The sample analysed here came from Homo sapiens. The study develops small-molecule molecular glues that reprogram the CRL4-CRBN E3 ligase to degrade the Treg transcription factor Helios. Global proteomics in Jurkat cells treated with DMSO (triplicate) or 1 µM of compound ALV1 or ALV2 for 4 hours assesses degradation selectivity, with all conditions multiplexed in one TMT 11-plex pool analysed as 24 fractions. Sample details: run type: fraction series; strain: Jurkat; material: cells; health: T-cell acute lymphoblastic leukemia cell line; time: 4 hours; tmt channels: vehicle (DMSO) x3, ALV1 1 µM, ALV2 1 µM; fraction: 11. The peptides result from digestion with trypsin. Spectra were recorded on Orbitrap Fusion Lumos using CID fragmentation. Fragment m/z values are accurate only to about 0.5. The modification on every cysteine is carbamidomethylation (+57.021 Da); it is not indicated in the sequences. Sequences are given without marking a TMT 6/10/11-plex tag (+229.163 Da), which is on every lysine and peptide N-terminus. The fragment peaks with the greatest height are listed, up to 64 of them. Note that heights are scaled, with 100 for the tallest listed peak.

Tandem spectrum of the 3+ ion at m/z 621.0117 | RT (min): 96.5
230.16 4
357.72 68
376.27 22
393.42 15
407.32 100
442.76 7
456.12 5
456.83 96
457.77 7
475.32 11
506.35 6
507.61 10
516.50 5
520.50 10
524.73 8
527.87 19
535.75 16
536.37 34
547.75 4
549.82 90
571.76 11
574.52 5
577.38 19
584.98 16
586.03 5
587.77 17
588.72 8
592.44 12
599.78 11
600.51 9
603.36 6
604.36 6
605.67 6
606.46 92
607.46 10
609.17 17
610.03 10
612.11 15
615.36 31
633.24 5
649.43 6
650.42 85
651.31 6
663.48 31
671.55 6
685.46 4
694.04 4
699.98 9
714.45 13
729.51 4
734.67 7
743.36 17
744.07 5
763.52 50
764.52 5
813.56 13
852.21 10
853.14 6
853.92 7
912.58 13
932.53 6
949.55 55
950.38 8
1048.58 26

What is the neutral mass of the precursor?
1860.013 Da = 3 × (m/z − 1.00728).

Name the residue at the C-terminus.
K, that is, lysine.

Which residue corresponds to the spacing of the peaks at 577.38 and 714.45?
For a gap of 137.07, the match is histidine (H), with residue mass 137.06.

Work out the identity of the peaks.
y1: 376.27
y2: 536.37
y3: 650.42
y4: 763.52
y5: 949.55
y5^2: 475.32
y6: 1048.58
y7^2: 574.52
b3: 577.38
b4: 714.45
b4^2: 357.72
b5: 813.56
b5^2: 407.32
b6: 912.58
b6^2: 456.83
b7^2: 549.82
b8^2: 606.46
b9^2: 663.48
b10^2: 743.36
y5-NH3: 932.53
p-H2O^3: 615.36
y3 isotope: 651.31
y4 isotope: 764.52
y5 isotope: 950.38

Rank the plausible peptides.
  SPYHVVWLNCK, 99%